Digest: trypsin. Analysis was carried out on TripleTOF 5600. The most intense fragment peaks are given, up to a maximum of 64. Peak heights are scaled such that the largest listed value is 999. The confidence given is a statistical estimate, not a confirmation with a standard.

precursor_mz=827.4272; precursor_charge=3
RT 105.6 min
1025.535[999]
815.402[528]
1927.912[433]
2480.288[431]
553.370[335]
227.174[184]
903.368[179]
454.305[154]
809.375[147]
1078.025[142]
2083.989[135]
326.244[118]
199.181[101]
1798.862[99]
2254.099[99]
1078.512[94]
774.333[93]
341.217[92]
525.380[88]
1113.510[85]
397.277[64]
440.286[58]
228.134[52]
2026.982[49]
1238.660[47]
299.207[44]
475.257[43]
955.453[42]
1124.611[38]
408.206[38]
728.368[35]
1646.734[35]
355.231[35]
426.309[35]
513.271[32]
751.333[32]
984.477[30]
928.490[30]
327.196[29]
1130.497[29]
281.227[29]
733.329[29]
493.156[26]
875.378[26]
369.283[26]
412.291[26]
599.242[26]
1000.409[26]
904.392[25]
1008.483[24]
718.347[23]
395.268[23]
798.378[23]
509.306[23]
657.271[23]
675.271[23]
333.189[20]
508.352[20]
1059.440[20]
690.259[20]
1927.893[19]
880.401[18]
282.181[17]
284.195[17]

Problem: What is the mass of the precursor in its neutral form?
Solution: 2479.260 Da, which is the difference m/z − 1.00728 multiplied by 3.

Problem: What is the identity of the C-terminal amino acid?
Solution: The residue is arginine (R).

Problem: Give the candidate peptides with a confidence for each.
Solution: LLVAGVPALC(+305.07)NVPIPNEAAGTR
Probability: 0.90

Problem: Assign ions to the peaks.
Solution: 199.181 a2; 227.174 b2; 228.134 VAG internal; 282.181 PAL internal; 284.195 LVA internal; 326.244 b3; 333.189 y3; 341.217 LVAG internal; 397.277 b4; 408.206 y8++; 426.309 a5; 454.305 b5; 475.257 y5; 513.271 y10++; 525.380 a6; 553.370 b6; 690.259 PALC(+305.07) internal; 718.347 y7; 798.378 y8-NH3; 815.402 y8; 880.401 y14++; 903.368 PALC(+305.07)NV internal; 928.490 y9; 955.453 y16-H2O++; 1025.535 y10; 1078.025 y19++; 1124.611 y11; 1238.660 y12; 1646.734 y13; 1927.893 y16; 2026.982 y17; 2083.989 y18; 2254.099 y20

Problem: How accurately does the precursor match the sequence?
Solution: The calculated m/z equals 827.4260; accordingly, the error equals +1.4 ppm.